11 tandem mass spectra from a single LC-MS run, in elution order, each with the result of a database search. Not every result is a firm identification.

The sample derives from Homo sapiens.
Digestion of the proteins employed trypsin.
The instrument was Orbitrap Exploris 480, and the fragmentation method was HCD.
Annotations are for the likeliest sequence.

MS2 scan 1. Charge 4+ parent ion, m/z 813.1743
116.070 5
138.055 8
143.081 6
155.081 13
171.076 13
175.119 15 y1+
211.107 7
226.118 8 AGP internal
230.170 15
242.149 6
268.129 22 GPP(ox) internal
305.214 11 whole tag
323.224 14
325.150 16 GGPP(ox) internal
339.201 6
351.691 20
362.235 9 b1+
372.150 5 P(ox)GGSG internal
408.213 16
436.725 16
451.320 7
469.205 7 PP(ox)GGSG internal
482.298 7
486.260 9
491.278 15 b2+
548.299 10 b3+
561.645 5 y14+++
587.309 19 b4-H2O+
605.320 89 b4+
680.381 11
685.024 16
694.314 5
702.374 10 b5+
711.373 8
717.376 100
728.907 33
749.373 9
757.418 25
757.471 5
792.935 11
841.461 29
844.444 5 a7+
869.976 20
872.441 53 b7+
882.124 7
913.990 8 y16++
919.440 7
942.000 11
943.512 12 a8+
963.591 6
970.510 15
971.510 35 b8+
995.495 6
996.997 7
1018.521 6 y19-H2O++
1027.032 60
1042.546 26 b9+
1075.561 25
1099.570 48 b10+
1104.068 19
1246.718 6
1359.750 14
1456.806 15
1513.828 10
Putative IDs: {"(tmtpro)-GEGGPP(ox)GVAGPP(ox)GGSGPAGP(ox)P(ox)GPQGVK(tmtpro)GER": "speculative, 10%", "(tmtpro)-GEGGPP(ox)GVAGPP(ox)GGSGPAGPP(ox)GP(ox)QGVK(tmtpro)GER": "speculative, 10%", "(tmtpro)-GEGGPP(ox)GVAGPP(ox)GGSGP(ox)AGPP(ox)GPQGVK(tmtpro)GER": "speculative, 10%", "other": "fair, 70%"}
Same sequence; the site is what is uncertain.
Observed mass: 3248.668 Da

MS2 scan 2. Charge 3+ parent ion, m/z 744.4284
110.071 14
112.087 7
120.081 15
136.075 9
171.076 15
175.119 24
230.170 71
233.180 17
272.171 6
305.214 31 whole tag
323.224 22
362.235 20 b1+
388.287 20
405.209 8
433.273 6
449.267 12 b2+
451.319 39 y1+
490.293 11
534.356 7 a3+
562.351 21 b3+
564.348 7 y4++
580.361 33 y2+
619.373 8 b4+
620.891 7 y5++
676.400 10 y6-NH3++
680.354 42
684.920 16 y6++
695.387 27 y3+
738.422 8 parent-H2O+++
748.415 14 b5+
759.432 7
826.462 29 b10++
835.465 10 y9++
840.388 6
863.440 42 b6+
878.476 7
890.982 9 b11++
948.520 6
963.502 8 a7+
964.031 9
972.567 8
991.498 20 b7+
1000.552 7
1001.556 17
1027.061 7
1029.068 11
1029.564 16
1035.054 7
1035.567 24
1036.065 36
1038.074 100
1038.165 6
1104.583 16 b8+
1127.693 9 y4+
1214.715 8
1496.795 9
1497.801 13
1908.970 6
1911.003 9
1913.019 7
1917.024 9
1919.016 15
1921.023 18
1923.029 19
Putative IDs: {"(tmtpro)-GSIGEN(deam)QIK(tmtpro)DEK(tmtpro)": "firm, 99%"}
Modifications: a TMTpro tag on the N-terminus, deamidation on N6, a TMTpro tag on K9 and a TMTpro tag on K12
Monoisotopic mass: 2230.2627 Da
Species: Homo sapiens
Observed mass: 2230.263 Da
Stretches of unproven order: none

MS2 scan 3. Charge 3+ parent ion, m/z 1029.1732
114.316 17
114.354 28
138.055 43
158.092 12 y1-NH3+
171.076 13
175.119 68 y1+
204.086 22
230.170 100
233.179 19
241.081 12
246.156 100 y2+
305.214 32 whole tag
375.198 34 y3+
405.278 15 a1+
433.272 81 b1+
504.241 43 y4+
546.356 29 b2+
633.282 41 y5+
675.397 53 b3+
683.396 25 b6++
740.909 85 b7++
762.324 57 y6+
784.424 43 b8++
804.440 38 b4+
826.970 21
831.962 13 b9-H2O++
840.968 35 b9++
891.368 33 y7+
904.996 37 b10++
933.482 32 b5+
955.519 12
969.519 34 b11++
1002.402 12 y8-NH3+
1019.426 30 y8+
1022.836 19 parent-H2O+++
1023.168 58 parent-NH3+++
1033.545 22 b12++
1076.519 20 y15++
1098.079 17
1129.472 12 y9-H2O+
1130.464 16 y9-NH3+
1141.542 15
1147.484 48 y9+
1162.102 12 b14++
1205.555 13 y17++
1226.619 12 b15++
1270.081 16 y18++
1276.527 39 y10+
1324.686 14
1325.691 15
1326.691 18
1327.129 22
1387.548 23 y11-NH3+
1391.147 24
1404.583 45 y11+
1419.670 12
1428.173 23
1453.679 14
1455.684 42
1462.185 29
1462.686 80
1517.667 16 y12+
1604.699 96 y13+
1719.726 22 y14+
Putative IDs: {"(tmtpro)-QLEEEK(tmtpro)N(deam)SLQEQQEEEEEAR selected as M+1": "good, 90%"}
Modifications: a TMTpro tag on the N-terminus, a TMTpro tag on K6 and deamidation on N7
Monoisotopic mass: 3083.5028 Da
Species: Homo sapiens
Observed mass: 3084.498 Da (M+1 peak)
Stretches of unproven order: none

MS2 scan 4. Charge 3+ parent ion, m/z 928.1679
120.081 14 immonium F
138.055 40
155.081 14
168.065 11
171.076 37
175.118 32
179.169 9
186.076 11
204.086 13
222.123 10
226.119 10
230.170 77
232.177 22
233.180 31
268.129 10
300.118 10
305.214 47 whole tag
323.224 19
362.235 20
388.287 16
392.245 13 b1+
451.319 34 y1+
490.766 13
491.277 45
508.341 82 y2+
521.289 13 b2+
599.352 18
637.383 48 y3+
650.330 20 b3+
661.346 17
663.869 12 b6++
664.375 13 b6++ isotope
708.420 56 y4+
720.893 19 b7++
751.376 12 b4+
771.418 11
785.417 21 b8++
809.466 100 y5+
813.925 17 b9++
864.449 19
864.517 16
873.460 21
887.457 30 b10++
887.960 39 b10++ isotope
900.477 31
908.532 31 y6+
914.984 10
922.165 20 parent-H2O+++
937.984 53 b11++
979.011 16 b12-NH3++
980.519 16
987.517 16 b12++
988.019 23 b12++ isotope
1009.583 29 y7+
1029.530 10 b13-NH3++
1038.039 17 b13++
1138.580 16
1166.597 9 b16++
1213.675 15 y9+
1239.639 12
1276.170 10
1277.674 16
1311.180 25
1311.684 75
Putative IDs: {"(tmtpro)-SEETK(tmtpro)E(me)NEGFTVTAEGK(tmtpro)": "good, 85%", "other": "speculative, 15%"}
Modifications: a TMTpro tag on the N-terminus, a TMTpro tag on K5, methylation on E6 and a TMTpro tag on K17
Monoisotopic mass: 2781.4854 Da
Species: Homo sapiens
Observed mass: 2781.482 Da
Stretches of unproven order: K5-E6

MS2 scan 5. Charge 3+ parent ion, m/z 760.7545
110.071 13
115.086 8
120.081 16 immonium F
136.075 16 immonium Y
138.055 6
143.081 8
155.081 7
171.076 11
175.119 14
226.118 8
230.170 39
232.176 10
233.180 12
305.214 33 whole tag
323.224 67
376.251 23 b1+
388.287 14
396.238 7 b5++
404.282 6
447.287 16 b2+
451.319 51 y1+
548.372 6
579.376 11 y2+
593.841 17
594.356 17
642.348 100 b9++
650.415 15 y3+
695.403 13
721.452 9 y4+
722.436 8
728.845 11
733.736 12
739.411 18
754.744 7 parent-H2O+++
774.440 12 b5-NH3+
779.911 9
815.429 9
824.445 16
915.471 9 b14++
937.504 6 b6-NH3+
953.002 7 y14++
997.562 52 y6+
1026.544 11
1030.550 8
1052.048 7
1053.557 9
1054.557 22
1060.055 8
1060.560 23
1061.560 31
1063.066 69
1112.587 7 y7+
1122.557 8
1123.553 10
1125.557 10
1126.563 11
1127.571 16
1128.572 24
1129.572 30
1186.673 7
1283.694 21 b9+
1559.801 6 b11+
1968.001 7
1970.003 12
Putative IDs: {"(tmtpro)-AATSRYTLN(deam)FEAAQK(tmtpro)": "firm, 99%"}
Modifications: a TMTpro tag on the N-terminus, deamidation on N9 and a TMTpro tag on K15
Monoisotopic mass: 2279.2407 Da
Species: Homo sapiens
Observed mass: 2279.242 Da
Stretches of unproven order: T3-R5, Y6-L8, F10-E11

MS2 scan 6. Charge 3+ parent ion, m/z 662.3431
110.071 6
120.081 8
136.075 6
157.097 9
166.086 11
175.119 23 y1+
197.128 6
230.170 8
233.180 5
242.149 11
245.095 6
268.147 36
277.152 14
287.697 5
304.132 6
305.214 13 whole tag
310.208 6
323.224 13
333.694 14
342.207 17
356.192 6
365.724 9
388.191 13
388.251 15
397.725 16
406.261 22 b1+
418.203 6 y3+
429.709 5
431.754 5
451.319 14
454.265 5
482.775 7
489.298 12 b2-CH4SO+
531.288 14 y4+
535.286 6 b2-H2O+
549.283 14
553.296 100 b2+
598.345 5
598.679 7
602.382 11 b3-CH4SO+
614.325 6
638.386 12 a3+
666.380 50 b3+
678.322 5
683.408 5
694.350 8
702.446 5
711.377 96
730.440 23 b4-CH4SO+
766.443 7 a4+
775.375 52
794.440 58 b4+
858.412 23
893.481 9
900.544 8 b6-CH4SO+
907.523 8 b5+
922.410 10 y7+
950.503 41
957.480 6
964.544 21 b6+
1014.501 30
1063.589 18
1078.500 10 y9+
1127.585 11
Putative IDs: {"(tmtpro)-TM(ox)LQIGVMPM(diox)LNER": "tentative, 45%", "(tmtpro)-TM(ox)LQIGVM(diox)PMLNER": "tentative, 45%"}
Same sequence; the site is what is uncertain.
Species: Homo sapiens
Observed mass: 1984.007 Da

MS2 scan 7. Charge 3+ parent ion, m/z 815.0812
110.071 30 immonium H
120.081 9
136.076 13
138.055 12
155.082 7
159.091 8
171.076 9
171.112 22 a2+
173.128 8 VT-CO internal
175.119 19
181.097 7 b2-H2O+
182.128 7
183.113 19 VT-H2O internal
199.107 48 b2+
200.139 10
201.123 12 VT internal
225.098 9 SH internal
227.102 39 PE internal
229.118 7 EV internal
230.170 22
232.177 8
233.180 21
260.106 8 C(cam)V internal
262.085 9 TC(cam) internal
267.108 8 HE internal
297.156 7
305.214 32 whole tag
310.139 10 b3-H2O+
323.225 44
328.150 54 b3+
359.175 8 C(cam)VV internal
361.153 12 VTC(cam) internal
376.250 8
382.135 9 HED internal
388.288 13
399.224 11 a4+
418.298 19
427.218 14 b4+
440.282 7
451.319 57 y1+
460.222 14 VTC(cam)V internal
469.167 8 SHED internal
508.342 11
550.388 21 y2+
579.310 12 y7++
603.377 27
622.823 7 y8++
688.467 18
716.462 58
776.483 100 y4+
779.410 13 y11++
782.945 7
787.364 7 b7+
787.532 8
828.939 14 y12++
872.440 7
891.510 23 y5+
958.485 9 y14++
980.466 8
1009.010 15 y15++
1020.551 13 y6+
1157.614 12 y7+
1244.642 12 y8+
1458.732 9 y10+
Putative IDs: {"TPEVTC(cam)VVVDVSHEDPEVK(tmtpro)": "firm, 99%"}
Modifications: carbamidomethylation on C6 and a TMTpro tag on K19
Monoisotopic mass: 2442.2273 Da
Observed mass: 2442.222 Da
Stretches of unproven order: T1-P2, C6-V7, D10-V11, P16-E17

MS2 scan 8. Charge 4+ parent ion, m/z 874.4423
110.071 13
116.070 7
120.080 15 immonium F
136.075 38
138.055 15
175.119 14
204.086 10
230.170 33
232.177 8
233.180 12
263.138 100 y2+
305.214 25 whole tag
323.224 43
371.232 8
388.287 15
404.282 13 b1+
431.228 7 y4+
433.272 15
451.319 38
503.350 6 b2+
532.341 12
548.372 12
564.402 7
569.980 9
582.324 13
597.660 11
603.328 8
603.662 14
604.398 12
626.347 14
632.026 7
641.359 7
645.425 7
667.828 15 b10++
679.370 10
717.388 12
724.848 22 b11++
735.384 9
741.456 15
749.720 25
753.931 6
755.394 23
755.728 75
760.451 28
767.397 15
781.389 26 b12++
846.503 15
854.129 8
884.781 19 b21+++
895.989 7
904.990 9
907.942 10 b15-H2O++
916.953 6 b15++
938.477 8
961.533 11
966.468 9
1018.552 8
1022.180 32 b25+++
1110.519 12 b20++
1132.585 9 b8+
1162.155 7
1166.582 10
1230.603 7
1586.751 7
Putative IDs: {"(tmtpro)-VVGDREN(deam)GSDNLPSSAGSGDK(tmtpro)PLSDPAPF": "tentative, 40%", "other": "tentative, 60%"}
Observed mass: 3493.740 Da

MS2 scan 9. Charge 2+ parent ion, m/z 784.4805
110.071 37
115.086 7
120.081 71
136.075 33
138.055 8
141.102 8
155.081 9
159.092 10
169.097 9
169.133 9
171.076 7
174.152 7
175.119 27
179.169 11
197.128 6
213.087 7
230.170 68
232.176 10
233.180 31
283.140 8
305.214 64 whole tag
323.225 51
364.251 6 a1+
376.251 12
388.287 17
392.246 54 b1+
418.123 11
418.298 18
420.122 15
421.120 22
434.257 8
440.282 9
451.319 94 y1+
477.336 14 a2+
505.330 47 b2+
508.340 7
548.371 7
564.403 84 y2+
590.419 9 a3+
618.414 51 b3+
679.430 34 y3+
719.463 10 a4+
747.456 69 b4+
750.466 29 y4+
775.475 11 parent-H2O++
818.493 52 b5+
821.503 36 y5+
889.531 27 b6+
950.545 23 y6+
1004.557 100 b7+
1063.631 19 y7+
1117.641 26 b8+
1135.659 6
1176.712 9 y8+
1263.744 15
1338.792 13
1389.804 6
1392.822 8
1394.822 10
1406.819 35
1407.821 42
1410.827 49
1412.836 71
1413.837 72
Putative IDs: {"(tmtpro)-SLLEAADLK(tmtpro)": "firm, 99%"}
Modifications: a TMTpro tag on the N-terminus and a TMTpro tag on K9
Monoisotopic mass: 1566.9478 Da
Species: Homo sapiens
Observed mass: 1566.946 Da
Stretches of unproven order: none

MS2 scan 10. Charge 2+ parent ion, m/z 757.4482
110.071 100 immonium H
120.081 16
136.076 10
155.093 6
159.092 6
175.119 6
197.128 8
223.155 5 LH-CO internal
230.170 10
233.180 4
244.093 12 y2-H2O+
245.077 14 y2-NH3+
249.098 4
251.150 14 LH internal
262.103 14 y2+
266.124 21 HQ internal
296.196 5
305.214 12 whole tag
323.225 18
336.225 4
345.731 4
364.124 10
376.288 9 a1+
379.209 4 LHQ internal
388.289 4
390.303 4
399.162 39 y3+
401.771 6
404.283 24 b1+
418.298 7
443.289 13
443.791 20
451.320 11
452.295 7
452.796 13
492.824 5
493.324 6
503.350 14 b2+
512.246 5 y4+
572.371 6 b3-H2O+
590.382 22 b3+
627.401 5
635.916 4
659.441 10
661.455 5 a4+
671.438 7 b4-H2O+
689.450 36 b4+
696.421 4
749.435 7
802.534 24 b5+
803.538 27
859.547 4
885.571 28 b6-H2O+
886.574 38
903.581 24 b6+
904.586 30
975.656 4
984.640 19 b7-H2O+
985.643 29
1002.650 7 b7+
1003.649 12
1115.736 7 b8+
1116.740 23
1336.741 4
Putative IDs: {"(tmtpro)-VVSVLTVLHQD": "firm, 99%"}
Modifications: a TMTpro tag on the N-terminus
Monoisotopic mass: 1512.8836 Da
Observed mass: 1512.882 Da
Stretches of unproven order: Q10-D11

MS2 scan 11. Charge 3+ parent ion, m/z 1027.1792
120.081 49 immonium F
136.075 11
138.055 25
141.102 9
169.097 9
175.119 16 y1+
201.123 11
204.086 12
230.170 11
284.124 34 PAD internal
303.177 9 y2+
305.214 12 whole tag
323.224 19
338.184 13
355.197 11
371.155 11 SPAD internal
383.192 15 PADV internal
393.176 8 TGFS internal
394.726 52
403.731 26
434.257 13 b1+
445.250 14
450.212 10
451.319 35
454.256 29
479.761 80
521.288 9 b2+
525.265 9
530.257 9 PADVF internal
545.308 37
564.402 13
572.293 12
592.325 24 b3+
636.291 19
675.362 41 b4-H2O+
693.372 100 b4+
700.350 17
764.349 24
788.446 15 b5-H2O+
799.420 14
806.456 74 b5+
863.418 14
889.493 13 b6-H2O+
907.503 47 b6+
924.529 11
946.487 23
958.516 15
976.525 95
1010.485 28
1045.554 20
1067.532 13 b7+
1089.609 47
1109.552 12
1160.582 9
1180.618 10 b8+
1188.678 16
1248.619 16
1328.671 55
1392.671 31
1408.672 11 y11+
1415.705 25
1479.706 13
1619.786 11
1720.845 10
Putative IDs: {"(tmtpro)-ESATITC(cam)LVTGFSPADVFVQWM(diox)QR": "speculative, 25%", "(tmtpro)-ESATITC(cam)LVTGFSPADVFVQW(diox)MQR": "speculative, 10%", "other": "fair, 65%"}
Same sequence; the site is what is uncertain.
Observed mass: 3078.516 Da